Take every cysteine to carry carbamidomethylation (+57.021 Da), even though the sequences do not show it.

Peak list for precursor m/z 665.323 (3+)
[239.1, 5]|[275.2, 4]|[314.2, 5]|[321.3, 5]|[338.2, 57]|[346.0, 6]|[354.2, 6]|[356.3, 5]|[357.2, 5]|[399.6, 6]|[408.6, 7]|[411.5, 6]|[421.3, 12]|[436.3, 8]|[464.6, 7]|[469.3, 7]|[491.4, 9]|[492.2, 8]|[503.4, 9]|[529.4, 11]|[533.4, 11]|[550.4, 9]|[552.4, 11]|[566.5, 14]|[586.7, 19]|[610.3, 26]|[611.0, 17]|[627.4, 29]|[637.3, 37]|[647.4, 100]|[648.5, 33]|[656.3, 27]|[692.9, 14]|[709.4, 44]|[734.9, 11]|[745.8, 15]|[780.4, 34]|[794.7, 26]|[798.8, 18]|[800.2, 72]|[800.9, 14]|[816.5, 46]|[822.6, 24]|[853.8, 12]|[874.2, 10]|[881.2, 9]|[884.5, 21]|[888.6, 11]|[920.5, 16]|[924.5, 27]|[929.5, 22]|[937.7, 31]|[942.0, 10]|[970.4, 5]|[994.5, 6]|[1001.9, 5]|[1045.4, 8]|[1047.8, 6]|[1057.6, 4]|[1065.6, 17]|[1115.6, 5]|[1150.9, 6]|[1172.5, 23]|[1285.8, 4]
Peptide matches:
1) CNEVEAIIQDIVNDFSK	very strong, 99%
Explained intensity: 32%
Backbone bonds with an ion: 10 of 16
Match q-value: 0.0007
Taxon: Staphylococcus aureus
Precursor neutral mass: 1992.947 Da
Order taken from the database: C1-N2, E3-V4, E5-I7, N13-F15
What each peak is:
275.2	b2
469.3	y8²⁺
503.4	b4
529.4	b9²⁺
533.4	y9²⁺
610.3	y5
692.9	b12²⁺
709.4	y6
816.5	b7
822.6	y7
881.2	b15²⁺
920.5	y8-NH3
924.5	b16²⁺
929.5	b8
937.7	y8
1057.6	b9
1065.6	y9
1172.5	b10
1285.8	b11

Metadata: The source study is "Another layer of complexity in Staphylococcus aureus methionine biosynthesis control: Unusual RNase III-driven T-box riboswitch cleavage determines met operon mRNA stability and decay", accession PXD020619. Taxon: Staphylococcus aureus subsp. aureus str. Newman. Sample conditions: strain: Newman; material: cells; medium: chemically defined medium without methionine; treatment: methionine addition after methionine deprivation; dose: 10 mM methionine. Proteins were digested with trypsin. Fragment m/z values are accurate only to about 0.5.